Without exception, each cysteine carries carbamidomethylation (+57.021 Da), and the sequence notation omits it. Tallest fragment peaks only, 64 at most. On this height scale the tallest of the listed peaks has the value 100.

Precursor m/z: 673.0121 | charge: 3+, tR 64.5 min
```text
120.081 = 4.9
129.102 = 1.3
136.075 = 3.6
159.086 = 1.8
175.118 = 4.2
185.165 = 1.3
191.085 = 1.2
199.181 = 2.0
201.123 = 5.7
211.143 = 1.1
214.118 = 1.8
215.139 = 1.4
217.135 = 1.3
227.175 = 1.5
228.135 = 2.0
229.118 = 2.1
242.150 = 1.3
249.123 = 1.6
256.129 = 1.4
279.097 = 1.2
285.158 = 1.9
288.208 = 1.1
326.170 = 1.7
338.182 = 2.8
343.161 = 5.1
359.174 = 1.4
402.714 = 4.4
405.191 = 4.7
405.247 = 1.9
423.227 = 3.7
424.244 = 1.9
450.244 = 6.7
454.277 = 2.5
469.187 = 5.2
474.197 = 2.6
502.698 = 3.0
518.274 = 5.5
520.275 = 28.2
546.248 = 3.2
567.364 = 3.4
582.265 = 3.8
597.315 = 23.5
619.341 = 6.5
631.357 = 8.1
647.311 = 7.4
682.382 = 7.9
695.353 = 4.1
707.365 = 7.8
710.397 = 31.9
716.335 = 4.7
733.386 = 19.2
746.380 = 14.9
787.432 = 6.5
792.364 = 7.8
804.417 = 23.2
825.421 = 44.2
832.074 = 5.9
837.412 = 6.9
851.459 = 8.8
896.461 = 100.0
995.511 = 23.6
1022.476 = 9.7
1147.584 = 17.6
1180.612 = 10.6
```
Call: MSPPPLDVNAVADLFFQR 98%
Chemical formula: C92H141N23O26S; Calculated monoisotopic mass: 2016.0139 Da; Mass error: +0.3 ppm; Matched intensity: 59%; Bonds covered: 9 of 17; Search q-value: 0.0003; Order not fixed by the main ion series: M1-P3, P4-V8, N9-A10, F16-Q17
Peaks accounted for: 120.081: imm(F); 175.118: y1; 191.085: a2; 201.123: int(LD-CO); 211.143: int(PL); 214.118: int(VN); 229.118: int(LD); 242.150: int(AVA); 326.170: int(PLD); 405.247: int(PPPL); 450.244: y3; 520.275: int(PPPLD); 597.315: y4; 619.341: int(PPPLDV); 710.397: y5; 825.421: y6; 837.412: b8; 851.459: y15++; 896.461: y7; 995.511: y8; 1180.612: y10

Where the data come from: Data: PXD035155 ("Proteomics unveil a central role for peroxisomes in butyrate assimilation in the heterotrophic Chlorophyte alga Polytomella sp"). The biological source of the sample is Polytomella sp. SAG 198.80. Experimental condition: strain: SAG 198.80; material: cells; medium: HBP medium with butyrate (1 gC/L); time: exponential growth phase. Peptides were generated by digestion with trypsin. The mass spectrometer was Q Exactive HF.